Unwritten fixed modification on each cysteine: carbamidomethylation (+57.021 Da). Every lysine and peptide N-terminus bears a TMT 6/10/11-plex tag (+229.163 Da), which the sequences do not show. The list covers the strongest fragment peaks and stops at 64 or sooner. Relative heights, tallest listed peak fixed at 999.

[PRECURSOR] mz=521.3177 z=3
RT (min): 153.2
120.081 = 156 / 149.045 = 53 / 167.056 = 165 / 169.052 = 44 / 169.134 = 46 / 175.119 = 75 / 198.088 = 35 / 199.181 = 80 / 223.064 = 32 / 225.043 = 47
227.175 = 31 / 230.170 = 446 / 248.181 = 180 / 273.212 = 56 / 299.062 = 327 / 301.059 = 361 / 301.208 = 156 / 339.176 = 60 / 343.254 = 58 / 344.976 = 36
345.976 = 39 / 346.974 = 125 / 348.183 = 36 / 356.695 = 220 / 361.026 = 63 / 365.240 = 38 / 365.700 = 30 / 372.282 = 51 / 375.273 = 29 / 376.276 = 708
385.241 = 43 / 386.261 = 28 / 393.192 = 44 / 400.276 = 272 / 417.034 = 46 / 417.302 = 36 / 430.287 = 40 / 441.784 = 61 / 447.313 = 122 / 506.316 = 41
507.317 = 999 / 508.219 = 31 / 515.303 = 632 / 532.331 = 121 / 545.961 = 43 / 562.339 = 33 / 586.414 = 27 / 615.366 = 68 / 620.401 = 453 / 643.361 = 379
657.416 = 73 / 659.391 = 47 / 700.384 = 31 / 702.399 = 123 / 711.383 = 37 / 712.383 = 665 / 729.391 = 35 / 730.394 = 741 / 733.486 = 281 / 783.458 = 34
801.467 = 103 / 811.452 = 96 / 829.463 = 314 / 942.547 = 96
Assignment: AVDQSVLLMK, 0.99
Elemental formula: C64[13C]8H126N14[15N]2O19S; Precursor error: -0.1 ppm; Explained intensity: 68%; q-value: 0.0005; Precursor neutral mass: 1560.931 Da
Peak assignments: y1 +K (376.276) | y2 +M (507.317) | y3 +L (620.401) | y4 +L (733.486) | b1 +A (301.208) | b2 +V (400.276) | b3 +D (515.303) | b4 +Q (643.361) | b5 +S (730.394) | b6 +V (829.463) | b7 +L (942.547) | b5-H2O (712.383) | b6-H2O (811.452) | a1 (273.212) | a2 (372.282) | a4 (615.366) | a5 (702.399) | a6 (801.467) | LL-CO internal (199.181) | LL internal (227.175) | cleaved tag (230.170)

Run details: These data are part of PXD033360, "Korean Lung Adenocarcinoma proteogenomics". The sample originates from Homo sapiens. Recorded for this sample: material: lung tissue; clinical group: never-smoker lung adenocarcinoma without EGFR or ALK alteration; extract: tryptic peptides, high-pH reversed-phase fraction, global proteome; fraction: 10. Protease for the digest: trypsin. Acquired on Q Exactive with HCD.